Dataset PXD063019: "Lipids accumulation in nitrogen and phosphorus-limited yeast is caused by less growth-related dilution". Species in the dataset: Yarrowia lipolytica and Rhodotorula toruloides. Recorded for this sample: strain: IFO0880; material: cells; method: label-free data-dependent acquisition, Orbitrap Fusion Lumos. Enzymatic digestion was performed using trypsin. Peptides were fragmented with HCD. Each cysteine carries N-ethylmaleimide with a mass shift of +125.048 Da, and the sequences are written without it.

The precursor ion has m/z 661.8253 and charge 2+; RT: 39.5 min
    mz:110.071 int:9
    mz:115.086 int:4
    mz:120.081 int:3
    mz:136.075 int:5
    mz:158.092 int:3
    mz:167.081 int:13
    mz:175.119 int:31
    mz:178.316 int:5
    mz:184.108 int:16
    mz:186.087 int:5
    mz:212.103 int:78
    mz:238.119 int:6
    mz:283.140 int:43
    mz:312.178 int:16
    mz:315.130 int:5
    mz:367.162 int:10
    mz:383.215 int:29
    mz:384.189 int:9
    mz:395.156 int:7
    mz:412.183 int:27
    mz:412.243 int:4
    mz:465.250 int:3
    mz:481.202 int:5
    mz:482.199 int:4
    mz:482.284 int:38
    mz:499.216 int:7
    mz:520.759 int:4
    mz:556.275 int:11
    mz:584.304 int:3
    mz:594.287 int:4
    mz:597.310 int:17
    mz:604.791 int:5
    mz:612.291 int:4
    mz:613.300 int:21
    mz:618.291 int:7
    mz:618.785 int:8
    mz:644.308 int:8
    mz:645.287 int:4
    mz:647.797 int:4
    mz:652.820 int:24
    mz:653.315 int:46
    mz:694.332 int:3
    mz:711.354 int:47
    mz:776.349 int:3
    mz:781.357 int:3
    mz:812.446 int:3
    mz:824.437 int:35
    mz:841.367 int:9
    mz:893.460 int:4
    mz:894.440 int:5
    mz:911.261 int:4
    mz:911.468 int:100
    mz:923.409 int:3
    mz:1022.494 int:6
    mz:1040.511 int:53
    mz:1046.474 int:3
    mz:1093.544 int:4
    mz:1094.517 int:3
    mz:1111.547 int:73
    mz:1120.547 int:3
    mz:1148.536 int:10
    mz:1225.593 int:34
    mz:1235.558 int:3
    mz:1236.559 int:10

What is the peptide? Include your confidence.
PNAESLNDVAHR (prob. 0.99)

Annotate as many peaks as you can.
Imm-H = 110.071 | y1-NH3+ = 158.092 | y1+ = 175.119 | a2+ = 184.108 | internal NA = 186.087 | b2+ = 212.103 | b3+ = 283.140 | y2+ = 312.178 | internal NAE = 315.130 | y3+ = 383.215 | a4+ = 384.189 | b4-NH3+ = 395.156 | b4+ = 412.183 | b5-H2O+ = 481.202 | y4+ = 482.284 | b5+ = 499.216 | y9++ = 520.759 | y10++ = 556.275 | b6-H2O+ = 594.287 | y5+ = 597.310 | y11-NH3++ = 604.791 | y11++ = 613.300 | precursor-H2O++ = 652.820 | precursor-NH3++ = 653.315 | y6-NH3+ = 694.332 | y6+ = 711.354 | y7+ = 824.437 | b8+ = 841.367 | y8-H2O+ = 893.460 | y8-NH3+ = 894.440 | y8+ = 911.468 | b9-NH3+ = 923.409 | y9-H2O+ = 1022.494 | y9+ = 1040.511 | y10-H2O+ = 1093.544 | y10-NH3+ = 1094.517 | y10+ = 1111.547 | b11+ = 1148.536 | y11+ = 1225.593

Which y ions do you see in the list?
y1, y2, y3, y4, y5, y6, y7, y8, y9, y10 and y11.

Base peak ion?
The ion y8+ gives the peak at m/z 911.468; it corresponds to the last 8 residues (SLNDVAHR), charge 1+.

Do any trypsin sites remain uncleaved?
No.

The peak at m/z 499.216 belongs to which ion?
At m/z 499.216 the ion is b5+, which denotes the first 5 residues (PNAES), charge 1+.